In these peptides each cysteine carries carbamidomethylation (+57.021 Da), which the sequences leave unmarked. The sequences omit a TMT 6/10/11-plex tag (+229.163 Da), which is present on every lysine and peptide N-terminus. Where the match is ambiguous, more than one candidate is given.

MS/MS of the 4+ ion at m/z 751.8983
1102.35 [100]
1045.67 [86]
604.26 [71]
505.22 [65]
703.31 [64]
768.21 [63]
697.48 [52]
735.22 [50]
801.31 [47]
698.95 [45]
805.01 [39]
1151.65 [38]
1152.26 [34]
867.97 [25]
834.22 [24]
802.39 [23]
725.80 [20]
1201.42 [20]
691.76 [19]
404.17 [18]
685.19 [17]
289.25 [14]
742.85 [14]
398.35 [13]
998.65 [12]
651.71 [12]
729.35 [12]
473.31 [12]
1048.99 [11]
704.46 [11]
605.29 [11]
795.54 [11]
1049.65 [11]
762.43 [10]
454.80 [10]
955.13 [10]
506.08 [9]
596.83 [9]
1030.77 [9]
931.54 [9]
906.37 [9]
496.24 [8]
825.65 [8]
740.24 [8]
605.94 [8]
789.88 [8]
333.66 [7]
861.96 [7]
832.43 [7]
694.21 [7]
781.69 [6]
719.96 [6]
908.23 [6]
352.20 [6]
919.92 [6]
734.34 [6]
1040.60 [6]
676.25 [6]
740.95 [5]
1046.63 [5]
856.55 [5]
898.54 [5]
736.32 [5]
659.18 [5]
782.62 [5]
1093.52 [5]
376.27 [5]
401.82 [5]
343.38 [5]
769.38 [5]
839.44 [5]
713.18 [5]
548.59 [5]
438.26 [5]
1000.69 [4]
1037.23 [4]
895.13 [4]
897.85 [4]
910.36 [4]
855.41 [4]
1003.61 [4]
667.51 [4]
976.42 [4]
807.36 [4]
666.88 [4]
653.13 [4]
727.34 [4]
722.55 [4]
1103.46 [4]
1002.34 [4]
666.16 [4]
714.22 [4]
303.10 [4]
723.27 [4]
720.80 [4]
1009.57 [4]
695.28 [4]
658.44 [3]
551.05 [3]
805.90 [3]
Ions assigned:
y3+ +GGR	289.25
y4+ +D	404.17
y5+ +T	505.22
y6+ +V	604.26
y7+ +V	703.31
y8+ +V	802.39
y15++	805.01
y17++ +NW	955.13
y18++ +S	998.65
y19++ +T	1048.99
b2+ +AH	438.26
b5++ +IDE	398.35
b6++ +I	454.80
b7+ +T	1009.57
b10++ +SNW	698.95
b12++ +PR	825.65
b16++	1045.67
b16+++	697.48
b17++ +I	1102.35
b17+++	735.22
b18++ +V	1151.65
b18+++	768.21
b19++ +V	1201.42
b19+++	801.31
b20+++ +V	834.22
b21+++ +T	867.97
b22+++ +D	906.37
y5+ isotope	506.08
y6+ isotope	605.29
y7+ isotope	704.46
Rank 1: AHIDEITSNWPRPEVDIVVVTDGGR
Conf.: 99%
Formula: C129[13C]4H211N36[15N]O42
Precursor error: +0.8 ppm
Share of listed intensity explained: 67%
Bonds covered: 14 of 24
From protein: Malic enzyme (PAPYR_8487, A0ABQ8UD51)
Position in protein: 63-87
Organism: Paratrimastix pyriformis
Neutral mass: 3003.564 Da

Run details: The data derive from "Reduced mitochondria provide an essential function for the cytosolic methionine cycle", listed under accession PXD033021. The sample derives from Paratrimastix pyriformis. Experimental condition: material: cells; tmt channels: differential centrifugation subcellular fractions (LOPIT). Digestion: trypsin. Instrument and fragmentation method: Orbitrap Fusion, CID. Expect fragment mass errors of up to 0.5 m/z.